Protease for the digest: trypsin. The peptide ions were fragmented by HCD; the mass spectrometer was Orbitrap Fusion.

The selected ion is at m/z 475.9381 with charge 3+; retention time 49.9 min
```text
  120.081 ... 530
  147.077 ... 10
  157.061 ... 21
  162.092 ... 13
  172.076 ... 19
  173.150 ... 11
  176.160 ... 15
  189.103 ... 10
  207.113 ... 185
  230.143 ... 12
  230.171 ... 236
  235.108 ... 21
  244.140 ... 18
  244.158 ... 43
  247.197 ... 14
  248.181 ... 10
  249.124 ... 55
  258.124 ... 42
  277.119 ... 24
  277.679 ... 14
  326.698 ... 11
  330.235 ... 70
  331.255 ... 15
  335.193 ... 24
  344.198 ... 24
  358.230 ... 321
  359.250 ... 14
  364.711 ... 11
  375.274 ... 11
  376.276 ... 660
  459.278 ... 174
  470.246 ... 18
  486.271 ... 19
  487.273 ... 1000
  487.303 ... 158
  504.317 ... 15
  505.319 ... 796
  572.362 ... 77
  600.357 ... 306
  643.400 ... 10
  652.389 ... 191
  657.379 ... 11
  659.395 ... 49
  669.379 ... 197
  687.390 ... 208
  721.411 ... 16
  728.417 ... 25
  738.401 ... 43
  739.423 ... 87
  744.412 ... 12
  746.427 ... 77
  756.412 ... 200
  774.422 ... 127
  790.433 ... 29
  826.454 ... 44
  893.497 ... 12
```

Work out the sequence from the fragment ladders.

Precursor m/z 475.9381, charge 3+, neutral mass 1424.792 Da.

The y ions, taken from the C-terminus, build up from water plus a proton (19.018):
y1 376.276: +357.258 = K(+229.16)
y2 505.319: +129.043 = E
y3 652.389: +147.070 = F
y4 739.423: +87.034 = S
y5 826.454: +87.031 = S
Final y -> MH+: 599.35 = residues not identified by this step

b series, N-terminal residue first, counted from a proton (1.007):
b1 358.230: +357.223 = Q with the terminal +229.16
b2 487.273: +129.043 = E
b3 600.357: +113.084 = L/I
b4 687.390: +87.033 = S
b5 774.422: +87.032 = S
Step from the last b ion to MH+ less water: 633.37 = residues not identified by this step

Peptide match [TMT6plex]-QELSSFEK[TMT6plex]; calc. mass 1424.792 Da. The masses do not tell L from I, so that choice is not read from the ladders.

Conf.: firm, 99%
Explained peaks: 120.081 immonium F, 207.113 int. SF-CO, 230.171 tag ion, 235.108 int. SF, 244.158 y(2)-H2O^2, 249.124 int. FE-CO, 277.119 int. FE, 326.698 y(3)^2, 330.235 a(1), 358.230 b(1), 359.250 y(1)-NH3, 376.276 y(1), 459.278 a(2), 470.246 b(2)-NH3, 487.273 b(2), 505.319 y(2), 572.362 a(3), 600.357 b(3), 652.389 y(3), 659.395 a(4), 669.379 b(4)-H2O, 687.390 b(4), 721.411 y(4)-H2O, 739.423 y(4), 746.427 a(5), 756.412 b(5)-H2O, 774.422 b(5), 826.454 y(5)